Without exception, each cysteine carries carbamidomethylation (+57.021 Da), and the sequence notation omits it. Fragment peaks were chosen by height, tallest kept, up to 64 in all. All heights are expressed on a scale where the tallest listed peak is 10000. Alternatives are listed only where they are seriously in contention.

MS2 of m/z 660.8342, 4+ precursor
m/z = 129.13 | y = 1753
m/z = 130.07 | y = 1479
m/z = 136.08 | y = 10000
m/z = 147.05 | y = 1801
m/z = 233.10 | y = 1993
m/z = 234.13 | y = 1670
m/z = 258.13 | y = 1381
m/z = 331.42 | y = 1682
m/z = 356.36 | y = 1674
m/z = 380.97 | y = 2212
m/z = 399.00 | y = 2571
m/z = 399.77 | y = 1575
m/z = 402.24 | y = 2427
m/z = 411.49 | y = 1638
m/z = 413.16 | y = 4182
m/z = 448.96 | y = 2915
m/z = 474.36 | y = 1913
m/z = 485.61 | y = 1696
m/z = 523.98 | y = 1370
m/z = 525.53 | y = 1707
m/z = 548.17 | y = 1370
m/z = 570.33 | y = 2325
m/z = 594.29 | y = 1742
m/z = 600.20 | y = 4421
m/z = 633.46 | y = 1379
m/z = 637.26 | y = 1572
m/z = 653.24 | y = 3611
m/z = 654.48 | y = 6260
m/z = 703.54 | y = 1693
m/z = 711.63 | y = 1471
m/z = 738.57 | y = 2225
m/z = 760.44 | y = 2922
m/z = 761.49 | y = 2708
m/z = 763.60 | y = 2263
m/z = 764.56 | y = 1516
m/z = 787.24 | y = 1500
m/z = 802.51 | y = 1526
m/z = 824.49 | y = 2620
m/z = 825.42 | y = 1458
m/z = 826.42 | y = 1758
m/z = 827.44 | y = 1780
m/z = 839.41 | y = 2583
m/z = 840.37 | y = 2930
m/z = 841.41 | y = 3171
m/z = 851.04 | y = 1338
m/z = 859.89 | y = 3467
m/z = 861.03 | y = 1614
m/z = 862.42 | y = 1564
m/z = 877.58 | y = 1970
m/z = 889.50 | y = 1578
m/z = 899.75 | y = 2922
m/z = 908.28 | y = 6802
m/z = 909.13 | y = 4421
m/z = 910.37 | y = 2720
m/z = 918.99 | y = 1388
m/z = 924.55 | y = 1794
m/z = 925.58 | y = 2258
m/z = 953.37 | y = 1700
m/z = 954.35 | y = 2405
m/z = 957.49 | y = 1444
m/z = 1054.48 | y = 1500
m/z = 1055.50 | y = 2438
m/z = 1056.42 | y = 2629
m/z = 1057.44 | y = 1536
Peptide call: GTVKEDAPVGSLVMTVSAHDEDARR
P(correct): 0.40
Close rivals: SLIPSWRQPTAGDSPPSPQSSSTQK with an M+1 precursor (0.10)
More than one sequence is compatible with the scan.
Explained peaks (first sequence):
b_3 258.13
y_3 402.24
b_10 954.35
y_9 1056.42
y_9 isotope 1057.44

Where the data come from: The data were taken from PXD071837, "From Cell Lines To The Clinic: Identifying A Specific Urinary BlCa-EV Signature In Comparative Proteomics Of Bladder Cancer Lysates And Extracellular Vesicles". The sample derives from Homo sapiens. The peptides come from proteins digested with trypsin. Spectra were acquired by HCD fragmentation; the instrument was Orbitrap Eclipse. Fragment tolerance: 0.5 m/z.